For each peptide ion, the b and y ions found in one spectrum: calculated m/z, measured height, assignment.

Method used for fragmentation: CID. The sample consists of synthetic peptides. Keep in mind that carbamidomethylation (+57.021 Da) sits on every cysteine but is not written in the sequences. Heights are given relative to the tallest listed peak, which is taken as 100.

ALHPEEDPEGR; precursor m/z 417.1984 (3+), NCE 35
• 175.119|1% [y1+]
• 181.095|1% [y3++]
• 185.128|2% [b2+]
• 229.622|100% [y4++]
• 232.140|15% [y2+]
• 274.645|1% [b5++]
• 287.135|14% [y5++]
• 322.187|7% [b3+]
• 339.166|11% [b6++]
• 351.656|1% [y6++]
• 361.183|21% [y3+]
• 396.680|76% [b7++]
• 445.206|8% [b8++]
• 458.236|66% [y4+]
• 464.704|6% [y8++]
• 509.727|7% [b9++]
• 533.233|3% [y9++]
• 538.238|1% [b10++]
• 548.283|4% [b5+]
• 573.263|7% [y5+]
• 589.775|2% [y10++]
• 677.325|8% [b6+]
• 702.305|1% [y6+]
• 792.352|36% [b7+]
• 831.348|1% [y7+]
• 889.405|1% [b8+]
• 928.401|1% [y8+]

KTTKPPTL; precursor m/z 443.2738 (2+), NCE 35
• 132.102|1% [y1+]
• 230.150|6% [b2+]
• 233.150|1% [y2+]
• 278.179|1% [y5++]
• 327.203|3% [b6++]
• 328.703|2% [y6++]
• 330.202|2% [y3+]
• 331.198|2% [b3+]
• 377.727|24% [b7++]
• 379.226|6% [y7++]
• 427.255|42% [y4+]
• 459.293|9% [b4+]
• 555.350|7% [y5+]
• 556.345|4% [b5+]
• 653.398|2% [b6+]
• 656.398|38% [y6+]
• 754.446|2% [b7+]
• 757.445|100% [y7+]

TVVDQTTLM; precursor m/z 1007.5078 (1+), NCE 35
• 300.192|1% [b3+]
• 364.190|1% [y3+]
• 415.219|2% [b4+]
• 465.238|3% [y4+]
• 543.277|9% [b5+]
• 593.296|6% [y5+]
• 644.325|15% [b6+]
• 708.323|7% [y6+]
• 745.373|17% [b7+]
• 807.392|6% [y7+]
• 858.457|100% [b8+]

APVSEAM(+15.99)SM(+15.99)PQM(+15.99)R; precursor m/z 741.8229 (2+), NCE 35
• 268.166|3% [b3+]
• 322.154|3% [y2+]
• 355.198|2% [b4+]
• 391.170|1% [y6++]
• 450.213|1% [y3+]
• 464.688|1% [y7++]
• 484.240|12% [b5+]
• 500.206|2% [y8++]
• 547.266|100% [y4+]
• 555.277|9% [b6+]
• 564.728|1% [y9++]
• 608.244|9% [y10++]
• 657.778|4% [y11++]
• 694.301|13% [y5+]
• 702.313|13% [b7+]
• 706.304|14% [y12++]
• 781.333|25% [y6+]
• 789.345|5% [b8+]
• 928.369|18% [y7+]
• 936.380|48% [b9+]
• 999.406|29% [y8+]
• 1033.433|1% [b10+]
• 1128.448|9% [y9+]
• 1161.491|4% [b11+]
• 1215.480|23% [y10+]
• 1308.527|5% [b12+]
• 1314.549|4% [y11+]

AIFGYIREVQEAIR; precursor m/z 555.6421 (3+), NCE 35
• 175.119|1% [y1+]
• 180.124|1% [y3++]
• 185.128|5% [b2+]
• 288.203|1% [y2+]
• 308.674|1% [y5++]
• 332.197|2% [b3+]
• 358.208|1% [y6++]
• 359.240|1% [y3+]
• 389.218|1% [b4+]
• 411.237|1% [b7++]
• 422.730|1% [y7++]
• 475.758|1% [b8++]
• 488.283|3% [y4+]
• 500.780|2% [y8++]
• 525.293|7% [b9++]
• 557.322|1% [y9++]
• 589.322|2% [b10++]
• 616.341|6% [y5+]
• 638.854|7% [y10++]
• 653.843|1% [b11++]
• 665.366|1% [b6+]
• 667.365|20% [y11++]
• 689.362|1% [b12++]
• 715.410|1% [y6+]
• 740.899|100% [y12++]
• 745.904|1% [b13++]
• 797.441|1% [y13++]
• 821.467|1% [b7+]
• 844.452|1% [y7+]
• 950.509|1% [b8+]
• 1000.553|1% [y8+]
• 1049.578|1% [b9+]
• 1177.636|1% [b10+]
• 1306.679|1% [b11+]
• 1377.716|1% [b12+]

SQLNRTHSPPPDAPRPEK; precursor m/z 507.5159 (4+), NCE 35
• 147.113|2% [y1+]
• 177.108|1% [y4+++]
• 187.108|1% [y3++]
• 209.459|1% [y5+++]
• 216.098|7% [b2+]
• 233.138|1% [y6+++]
• 265.158|1% [y4++]
• 271.480|1% [y7+++]
• 276.155|1% [y2+]
• 300.167|1% [b5++]
• 303.831|1% [y8+++]
• 313.685|5% [y5++]
• 329.182|2% [b3+]
• 336.182|4% [y9+++]
• 341.177|2% [b9+++]
• 349.203|100% [y6++]
• 350.690|1% [b6++]
• 368.533|7% [y10+++]
• 373.208|5% [y3+]
• 373.528|5% [b10+++]
• 406.717|4% [y7++]
• 419.220|16% [b7++]
• 443.225|4% [b4+]
• 443.230|4% [y12+++]
• 444.221|4% [b12+++]
• 455.243|9% [y8++]
• 462.736|37% [b8++]
• 467.901|5% [b13+++]
• 500.251|3% [b14+++]
• 511.262|2% [b9++]
• 528.946|4% [y14+++]
• 529.309|4% [y4+]
• 552.285|55% [b15+++]
• 552.296|55% [y10++]
• 559.789|5% [b10++]
• 566.961|11% [y15+++]
• 584.636|3% [b16+++]
• 595.812|13% [y11++]
• 599.326|9% [b5+]
• 604.655|23% [y16+++]
• 608.315|9% [b11++]
• 626.362|9% [y5+]
• 627.650|39% [b17+++]
• 647.341|12% [y17+++]
• 664.341|6% [y12++]
• 665.829|81% [b12++]
• 697.399|5% [y6+]
• 700.374|3% [b6+]
• 701.347|4% [b13++]
• 749.873|1% [b14++]
• 812.426|2% [y7+]
• 837.433|4% [b7+]
• 876.450|1% [b16++]
• 906.479|1% [y16++]
• 909.479|3% [y8+]
• 924.465|10% [b8+]
• 1006.532|2% [y9+]
• 1021.517|1% [b9+]
• 1103.584|1% [y10+]
• 1118.570|1% [b10+]

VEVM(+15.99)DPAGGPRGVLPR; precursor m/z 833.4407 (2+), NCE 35
• 272.172|1% [y2+]
• 328.187|1% [b3+]
• 385.256|1% [y3+]
• 426.264|1% [y8++]
• 454.775|1% [y9++]
• 475.222|4% [b4+]
• 484.324|1% [y4+]
• 490.293|1% [y10++]
• 538.820|100% [y11++]
• 541.346|2% [y5+]
• 563.271|1% [b11++]
• 590.249|1% [b5+]
• 596.333|1% [y12++]
• 641.316|1% [b13++]
• 687.302|4% [b6+]
• 697.447|1% [y6+]
• 719.385|8% [y14++]
• 746.385|1% [b15++]
• 758.339|1% [b7+]
• 783.906|1% [y15++]
• 794.500|1% [y7+]
• 815.360|8% [b8+]
• 851.521|1% [y8+]
• 872.382|1% [b9+]
• 908.542|1% [y9+]
• 969.435|1% [b10+]
• 979.580|1% [y10+]
• 1076.632|1% [y11+]
• 1125.536|2% [b11+]
• 1182.557|1% [b12+]
• 1191.659|3% [y12+]
• 1281.626|1% [b13+]
• 1394.710|1% [b14+]
• 1491.762|1% [b15+]